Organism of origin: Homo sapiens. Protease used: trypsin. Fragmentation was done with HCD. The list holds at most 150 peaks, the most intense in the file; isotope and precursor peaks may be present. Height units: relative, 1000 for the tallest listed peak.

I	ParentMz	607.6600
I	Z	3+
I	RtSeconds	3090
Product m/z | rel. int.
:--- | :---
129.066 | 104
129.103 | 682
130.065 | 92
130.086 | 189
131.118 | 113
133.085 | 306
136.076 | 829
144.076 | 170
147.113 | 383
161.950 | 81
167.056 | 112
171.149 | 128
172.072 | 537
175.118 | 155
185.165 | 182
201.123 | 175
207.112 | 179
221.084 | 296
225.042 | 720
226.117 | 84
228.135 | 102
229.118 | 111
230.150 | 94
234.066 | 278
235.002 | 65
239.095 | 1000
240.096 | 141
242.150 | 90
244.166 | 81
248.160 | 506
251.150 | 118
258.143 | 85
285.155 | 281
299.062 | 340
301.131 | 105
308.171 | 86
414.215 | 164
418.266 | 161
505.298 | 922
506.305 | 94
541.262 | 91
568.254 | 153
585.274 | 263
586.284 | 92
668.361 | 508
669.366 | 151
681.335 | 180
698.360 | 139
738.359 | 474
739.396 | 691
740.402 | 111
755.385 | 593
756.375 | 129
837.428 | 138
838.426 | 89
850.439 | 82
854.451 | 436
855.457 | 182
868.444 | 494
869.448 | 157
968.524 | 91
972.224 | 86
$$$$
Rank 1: (carb)-QLYHLGVVEAYSGLTK
Match probability: 90%
Elemental formula: C83H129N21O25; Theoretical neutral mass: 1819.9468 Da; Matched intensity: 67%; Backbone bonds with an ion: 13 of 15; Order not fixed by the main ion series: Y3-H4, G13-L14
Explained peaks:
mz,ion
129.103,y1-H2O+
130.086,y1-NH3+
136.076,Imm-Y
144.076,a1+
147.113,y1+
172.072,b1+
201.123,y4-NH3++
229.118,int. VE
230.150,y2-H2O+
248.160,y2+
251.150,int. HL
258.143,int. SGL
285.155,b2+
301.131,int. YH
308.171,int. HLG
414.215,int. LYH
418.266,y4+
505.298,y5+
506.305,y5+ isotope
568.254,b4-NH3+
585.274,b4+
668.361,y6+
669.366,y6+ isotope
681.335,b5-NH3+
698.360,b5+
738.359,b6-NH3+
739.396,y7+
740.402,y7+ isotope
755.385,b6+
837.428,b7-NH3+
838.426,b7-NH3+ isotope
854.451,b7+
855.457,b7+ isotope
868.444,y8+
869.448,y8+ isotope